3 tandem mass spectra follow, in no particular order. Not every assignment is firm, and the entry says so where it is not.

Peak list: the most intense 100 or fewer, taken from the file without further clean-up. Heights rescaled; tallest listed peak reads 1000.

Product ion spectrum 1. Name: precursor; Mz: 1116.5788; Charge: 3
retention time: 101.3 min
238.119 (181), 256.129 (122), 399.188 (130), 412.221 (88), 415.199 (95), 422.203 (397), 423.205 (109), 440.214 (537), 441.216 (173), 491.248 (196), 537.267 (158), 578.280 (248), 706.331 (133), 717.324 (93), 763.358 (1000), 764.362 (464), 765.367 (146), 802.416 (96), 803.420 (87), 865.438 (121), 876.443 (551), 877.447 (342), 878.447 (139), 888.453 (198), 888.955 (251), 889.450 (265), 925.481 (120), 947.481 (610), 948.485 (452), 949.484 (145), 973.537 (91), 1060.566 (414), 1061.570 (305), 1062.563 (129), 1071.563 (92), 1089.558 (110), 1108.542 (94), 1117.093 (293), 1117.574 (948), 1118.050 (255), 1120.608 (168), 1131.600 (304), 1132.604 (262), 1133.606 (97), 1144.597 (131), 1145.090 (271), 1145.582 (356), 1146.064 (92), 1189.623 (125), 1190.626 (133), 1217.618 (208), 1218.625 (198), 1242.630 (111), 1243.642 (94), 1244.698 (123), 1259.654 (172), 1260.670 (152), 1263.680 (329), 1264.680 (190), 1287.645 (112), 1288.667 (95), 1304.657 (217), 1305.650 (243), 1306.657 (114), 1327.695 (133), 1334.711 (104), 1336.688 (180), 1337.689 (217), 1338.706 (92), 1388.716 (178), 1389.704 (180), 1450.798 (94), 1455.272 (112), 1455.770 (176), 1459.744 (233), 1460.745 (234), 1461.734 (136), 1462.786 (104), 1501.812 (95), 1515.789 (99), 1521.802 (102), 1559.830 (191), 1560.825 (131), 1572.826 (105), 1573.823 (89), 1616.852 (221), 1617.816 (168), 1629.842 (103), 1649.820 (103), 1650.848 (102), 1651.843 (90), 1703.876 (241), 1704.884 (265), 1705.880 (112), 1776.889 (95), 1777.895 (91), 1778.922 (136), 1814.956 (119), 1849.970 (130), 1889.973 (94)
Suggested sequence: PSPSAPPPASSLQSPLNFLAEQALALGQSSQEK
Certainty: 0.99
Molecular formula: C147H235N39O50; Error: +3.0 ppm; Intensity explained: 52%; From protein: Ubinuclein-1 (UBN1, Q9NPG3); Species: Homo sapiens; Residues the ladder does not order: P1-A5, P7-A9, S10-L12, P15-F18, S30-K33
Fragment assignments:
  238.119 PSA-H2O internal
  256.129 PSA internal
  412.221 a5
  422.203 b5-H2O
  423.205 b5-H2O iso1
  440.214 b5
  441.216 b5 iso1
  491.248 y4
  537.267 b6
  578.280 y5
  706.331 y6
  763.358 y7
  764.362 y7 iso1
  765.367 y7 iso2
  802.416 b9
  803.420 b9 iso1
  876.443 y8
  877.447 y8 iso1
  878.447 y8 iso2
  947.481 y9
  948.485 y9 iso1
  949.484 y9 iso2
  1060.566 y10
  1061.570 a12
  1089.558 b12
  1131.600 y11
  1132.604 y11 iso1
  1133.606 y11 iso2
  1189.623 a13
  1190.626 a13 iso1
  1217.618 b13
  1218.625 b13 iso1
  1242.630 y12-NH3
  1243.642 y12-NH3 iso1
  1259.654 y12
  1304.657 b14
  1305.650 b14 iso1
  1306.657 b14 iso2
  1388.716 y13
  1459.744 y14
  1460.745 y14 iso1
  1572.826 y15
  1573.823 y15 iso1

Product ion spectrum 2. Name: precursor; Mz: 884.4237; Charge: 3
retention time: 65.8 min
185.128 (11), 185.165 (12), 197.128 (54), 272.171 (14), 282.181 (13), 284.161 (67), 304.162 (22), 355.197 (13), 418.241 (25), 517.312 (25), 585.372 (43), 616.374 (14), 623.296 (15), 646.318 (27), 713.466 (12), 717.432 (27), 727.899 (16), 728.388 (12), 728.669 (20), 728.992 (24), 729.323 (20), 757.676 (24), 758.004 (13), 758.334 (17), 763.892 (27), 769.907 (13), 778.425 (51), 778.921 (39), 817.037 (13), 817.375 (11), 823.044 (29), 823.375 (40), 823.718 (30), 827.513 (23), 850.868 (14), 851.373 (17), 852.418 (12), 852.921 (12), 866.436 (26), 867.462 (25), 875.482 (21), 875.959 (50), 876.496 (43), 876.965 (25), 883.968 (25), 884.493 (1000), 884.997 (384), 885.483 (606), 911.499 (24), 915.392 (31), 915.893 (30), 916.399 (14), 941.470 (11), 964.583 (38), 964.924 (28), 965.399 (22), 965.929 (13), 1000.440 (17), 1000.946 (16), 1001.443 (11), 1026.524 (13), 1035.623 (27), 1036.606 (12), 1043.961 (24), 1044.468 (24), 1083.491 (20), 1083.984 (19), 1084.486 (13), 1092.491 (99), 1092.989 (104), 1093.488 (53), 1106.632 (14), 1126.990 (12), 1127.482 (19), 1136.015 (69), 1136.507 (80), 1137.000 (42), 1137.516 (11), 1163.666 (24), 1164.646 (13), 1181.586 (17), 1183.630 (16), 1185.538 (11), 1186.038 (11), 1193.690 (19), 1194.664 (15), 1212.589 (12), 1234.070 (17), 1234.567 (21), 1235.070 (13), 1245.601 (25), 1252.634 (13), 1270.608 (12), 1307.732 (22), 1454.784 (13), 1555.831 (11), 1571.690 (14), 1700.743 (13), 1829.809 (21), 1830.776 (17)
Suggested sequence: AIPVSPSAVEEDEDE[Carbamidomethyl]DGHTVVATAR
Certainty: 0.35
Alternative assignments: AIPVSPSAVEEDEDEDGH[Carbamidomethyl]TVVATAR (prob. 0.35)
Fragment assignments for the first candidate:
  185.128 b2
  282.181 b3
  284.161 PVS internal
  355.197 PSAV internal
  418.241 y4
  517.312 y5
  616.374 y6
  717.432 y7
  823.044 y23^3+
  823.375 y23^3+ iso1
  850.868 y15^2+
  851.373 y15^2+ iso1
  911.499 y9
  915.392 y16^2+
  915.893 y16^2+ iso1
  916.399 y16^2+ iso2
  1000.440 y18^2+
  1000.946 y18^2+ iso1
  1001.443 y18^2+ iso2
  1026.524 y10
  1043.961 y19^2+
  1044.468 y19^2+ iso1
  1083.491 y20-H2O^2+
  1083.984 y20-H2O^2+ iso1
  1084.486 y20-H2O^2+ iso2
  1092.491 y20^2+
  1092.989 y20^2+ iso1
  1093.488 y20^2+ iso2
  1126.990 y21-H2O^2+
  1127.482 y21-NH3^2+
  1136.015 y21^2+
  1136.507 y21^2+ iso1
  1137.000 y21^2+ iso2
  1185.538 y22^2+
  1186.038 y22^2+ iso1
  1212.589 y11
  1234.070 y23^2+
  1234.567 y23^2+ iso1
  1235.070 y23^2+ iso2
  1571.690 y14
  1700.743 y15
  1829.809 y16

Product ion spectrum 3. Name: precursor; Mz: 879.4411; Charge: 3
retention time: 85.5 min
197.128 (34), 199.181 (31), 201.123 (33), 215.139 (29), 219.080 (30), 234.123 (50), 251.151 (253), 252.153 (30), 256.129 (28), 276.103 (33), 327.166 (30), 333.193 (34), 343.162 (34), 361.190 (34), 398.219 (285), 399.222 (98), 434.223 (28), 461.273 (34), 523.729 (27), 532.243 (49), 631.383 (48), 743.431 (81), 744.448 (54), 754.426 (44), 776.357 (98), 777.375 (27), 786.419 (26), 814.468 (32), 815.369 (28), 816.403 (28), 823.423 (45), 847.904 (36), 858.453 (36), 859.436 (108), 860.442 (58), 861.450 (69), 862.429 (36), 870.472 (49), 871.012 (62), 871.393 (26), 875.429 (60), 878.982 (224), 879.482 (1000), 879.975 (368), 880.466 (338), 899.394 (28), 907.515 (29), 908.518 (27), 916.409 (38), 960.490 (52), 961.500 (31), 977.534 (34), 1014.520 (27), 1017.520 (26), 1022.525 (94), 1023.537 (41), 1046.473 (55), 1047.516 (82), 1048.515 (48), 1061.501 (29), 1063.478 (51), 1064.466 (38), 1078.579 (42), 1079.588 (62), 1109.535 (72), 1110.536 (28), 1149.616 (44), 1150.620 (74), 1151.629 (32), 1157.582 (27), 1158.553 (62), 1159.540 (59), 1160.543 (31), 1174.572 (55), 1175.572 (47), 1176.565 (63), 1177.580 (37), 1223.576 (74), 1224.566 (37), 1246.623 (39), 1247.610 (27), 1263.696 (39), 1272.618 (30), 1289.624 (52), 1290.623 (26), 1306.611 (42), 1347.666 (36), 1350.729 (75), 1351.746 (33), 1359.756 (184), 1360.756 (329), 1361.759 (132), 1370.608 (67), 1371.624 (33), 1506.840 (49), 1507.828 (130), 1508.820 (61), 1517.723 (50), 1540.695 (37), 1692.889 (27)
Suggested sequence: QHFFNQNFLLTAQSTPN[Deamidated]NTVWK
Certainty: 0.50
Alternative assignments: QHFFNQNFLLTAQSTPNN[Deamidated]TVWK (prob. 0.35)
From protein: NTF2-related export protein 2 (NXT2, Q9NPJ8); Species: Homo sapiens
Fragment assignments for the first candidate:
  333.193 y2
  523.729 b8-NH3^2+
  532.243 b8^2+
  859.436 y7
  860.442 y7 iso1
  899.394 b7-NH3
  916.409 b7
  960.490 y8
  961.500 y8 iso1
  1047.516 y9
  1048.515 y9 iso1
  1063.478 b8
  1158.553 b9-H2O
  1159.540 b9-NH3
  1160.543 b9-NH3 iso1
  1176.565 b9
  1246.623 y11
  1272.618 b10-NH3
  1347.666 y12

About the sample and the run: Taxonomy: Homo sapiens. The peptides come from proteins digested with trypsin. How were the spectra acquired? On Q Exactive HF, using HCD.